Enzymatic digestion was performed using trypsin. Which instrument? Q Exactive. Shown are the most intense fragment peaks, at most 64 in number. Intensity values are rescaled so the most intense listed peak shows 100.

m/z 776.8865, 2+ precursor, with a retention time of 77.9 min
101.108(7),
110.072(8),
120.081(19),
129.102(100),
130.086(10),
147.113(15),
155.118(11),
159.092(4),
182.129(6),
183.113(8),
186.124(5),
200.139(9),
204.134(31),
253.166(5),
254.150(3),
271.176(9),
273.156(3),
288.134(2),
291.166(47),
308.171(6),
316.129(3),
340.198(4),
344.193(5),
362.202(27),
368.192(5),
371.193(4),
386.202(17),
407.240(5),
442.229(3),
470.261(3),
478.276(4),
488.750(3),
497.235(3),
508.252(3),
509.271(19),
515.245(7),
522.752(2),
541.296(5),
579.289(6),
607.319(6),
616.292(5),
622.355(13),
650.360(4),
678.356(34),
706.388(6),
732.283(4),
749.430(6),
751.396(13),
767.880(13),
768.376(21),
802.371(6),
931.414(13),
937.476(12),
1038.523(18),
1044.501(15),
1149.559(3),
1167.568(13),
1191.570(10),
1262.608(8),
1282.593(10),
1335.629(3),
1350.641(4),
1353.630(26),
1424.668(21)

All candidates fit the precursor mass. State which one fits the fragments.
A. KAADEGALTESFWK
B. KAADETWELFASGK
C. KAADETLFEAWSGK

Answer: B

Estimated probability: 99%
Marked peaks: 147.113 -> y1, 204.134 -> y2, 291.166 -> y3, 362.202 -> y4, 509.271 -> y5, 622.355 -> y6, 751.396 -> y7, 937.476 -> y8, 1038.523 -> y9, 1167.568 -> y10, 1282.593 -> y11, 1353.630 -> y12, 1424.668 -> y13, 200.139 -> b2, 271.176 -> b3, 386.202 -> b4, 515.245 -> b5, 616.292 -> b6, 802.371 -> b7, 931.414 -> b8, 1044.501 -> b9, 522.752 -> b9^2, 1191.570 -> b10, 1262.608 -> b11, 129.102 -> y1-H2O, 130.086 -> y1-NH3, 186.124 -> y2-H2O, 273.156 -> y3-H2O, 344.193 -> y4-H2O, 1149.559 -> y10-H2O, 1335.629 -> y12-H2O, 182.129 -> b2-H2O, 183.113 -> b2-NH3, 253.166 -> b3-H2O, 254.150 -> b3-NH3, 368.192 -> b4-H2O, 497.235 -> b5-H2O, 101.108 -> a1, 767.880 -> precursor-H2O^2, 768.376 -> precursor-NH3^2, 288.134 -> internal-TW, 316.129 -> internal-WE, 120.081 -> imm F, 159.092 -> imm W